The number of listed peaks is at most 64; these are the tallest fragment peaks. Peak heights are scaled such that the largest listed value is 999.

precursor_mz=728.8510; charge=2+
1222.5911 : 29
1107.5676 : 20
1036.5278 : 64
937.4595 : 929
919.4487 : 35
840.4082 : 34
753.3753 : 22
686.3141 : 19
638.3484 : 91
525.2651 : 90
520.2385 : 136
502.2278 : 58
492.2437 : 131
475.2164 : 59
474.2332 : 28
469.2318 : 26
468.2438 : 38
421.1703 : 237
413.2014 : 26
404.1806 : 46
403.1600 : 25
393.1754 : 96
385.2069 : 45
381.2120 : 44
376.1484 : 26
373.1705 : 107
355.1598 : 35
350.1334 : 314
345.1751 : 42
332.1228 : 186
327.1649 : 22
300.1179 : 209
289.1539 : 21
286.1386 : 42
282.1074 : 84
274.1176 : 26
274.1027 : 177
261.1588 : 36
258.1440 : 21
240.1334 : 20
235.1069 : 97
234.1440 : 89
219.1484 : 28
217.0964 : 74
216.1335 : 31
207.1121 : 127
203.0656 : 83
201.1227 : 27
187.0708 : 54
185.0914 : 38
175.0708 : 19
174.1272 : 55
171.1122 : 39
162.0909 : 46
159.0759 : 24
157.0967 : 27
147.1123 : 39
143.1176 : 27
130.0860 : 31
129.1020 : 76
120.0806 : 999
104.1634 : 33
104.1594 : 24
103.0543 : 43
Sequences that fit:
- FSDAVPSDIGSFSK (prob. 0.99)
Mods: none; Elemental formula: C65H97N15O23; Monoisotopic mass: 1455.6882 Da; Precursor error: -0.5 ppm; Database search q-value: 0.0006; Protein: Bm4292 (Bm4292, A0A0K0JE06); Residues: 77-90; Order not shown by the fragments: F1-S2
Assigned peaks: imm F = 120.0806; y1-H2O = 129.1020; y1-NH3 = 130.0860; int(AV-CO) = 143.1176; y1 = 147.1123; int(PS-CO) = 157.0967; int(DA-CO) = 159.0759; int(AV) = 171.1122; int(SD-CO) = 175.0708; int(PS) = 185.0914; int(DA) = 187.0708; int(SD) = 203.0656; a2 = 207.1121; y2-H2O = 216.1335; b2-H2O = 217.0964; y2 = 234.1440; b2 = 235.1069; int(IGS-H2O) = 240.1334; int(IGS) = 258.1440; int(SDA) = 274.1027; int(PSD-H2O) = 282.1074; int(DAV) = 286.1386; int(PSD) = 300.1179; b3-H2O = 332.1228; b3 = 350.1334; int(SDAV) = 373.1705; y3 = 381.2120; a4 = 393.1754; b4-H2O = 403.1600; int(PSDI) = 413.2014; b4 = 421.1703; y4 = 468.2438; y9²⁺ = 469.2318; a5 = 492.2437; b5-H2O = 502.2278; b5 = 520.2385; y5 = 525.2651; y6 = 638.3484; b7-H2O = 686.3141; y7 = 753.3753; y8 = 840.4082; y9-H2O = 919.4487; y9 = 937.4595; y10 = 1036.5278; y11 = 1107.5676; y12 = 1222.5911

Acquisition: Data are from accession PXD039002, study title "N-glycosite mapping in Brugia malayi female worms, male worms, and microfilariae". Source species: Brugia malayi. Conditions of this sample: material: microfilariae; time: microfilariae; treatment: PNGase F deglycosylation in 18O water; extract: total tryptic peptides (no enrichment). Protease for the digest: trypsin. Run on Q Exactive, fragmented with HCD.